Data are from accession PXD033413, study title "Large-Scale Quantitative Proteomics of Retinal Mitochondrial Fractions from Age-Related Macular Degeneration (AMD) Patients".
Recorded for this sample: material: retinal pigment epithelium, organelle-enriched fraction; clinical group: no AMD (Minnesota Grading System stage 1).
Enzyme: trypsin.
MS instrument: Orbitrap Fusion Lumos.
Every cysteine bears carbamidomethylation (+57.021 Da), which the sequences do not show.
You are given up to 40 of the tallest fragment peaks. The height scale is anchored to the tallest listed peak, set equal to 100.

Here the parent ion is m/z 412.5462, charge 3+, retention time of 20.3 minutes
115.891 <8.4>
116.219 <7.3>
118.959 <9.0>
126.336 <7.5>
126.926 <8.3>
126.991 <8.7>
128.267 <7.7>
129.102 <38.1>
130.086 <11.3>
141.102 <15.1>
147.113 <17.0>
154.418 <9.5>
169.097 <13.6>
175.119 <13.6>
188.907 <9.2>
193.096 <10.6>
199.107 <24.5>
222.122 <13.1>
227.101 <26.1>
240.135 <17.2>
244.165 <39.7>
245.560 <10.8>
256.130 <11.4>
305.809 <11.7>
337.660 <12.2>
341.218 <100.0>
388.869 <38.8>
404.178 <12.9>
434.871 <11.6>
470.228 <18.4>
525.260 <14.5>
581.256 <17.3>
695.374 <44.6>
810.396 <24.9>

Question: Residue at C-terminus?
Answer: It is lysine (K).

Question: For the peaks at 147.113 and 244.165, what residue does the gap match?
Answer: Observed 97.052, residue mass 97.053, matched to proline (P).

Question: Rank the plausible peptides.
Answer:
* APEKDPEQPPK	99%

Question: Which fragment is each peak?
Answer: 129.102 y1-H2O, 130.086 y1-NH3, 141.102 a2, 147.113 y1, 169.097 b2, 199.107 int. PE-CO, 227.101 int. PE, 244.165 y2, 341.218 y3, 388.869 y10^3, 470.228 int. PEKD, 695.374 y6, 810.396 y7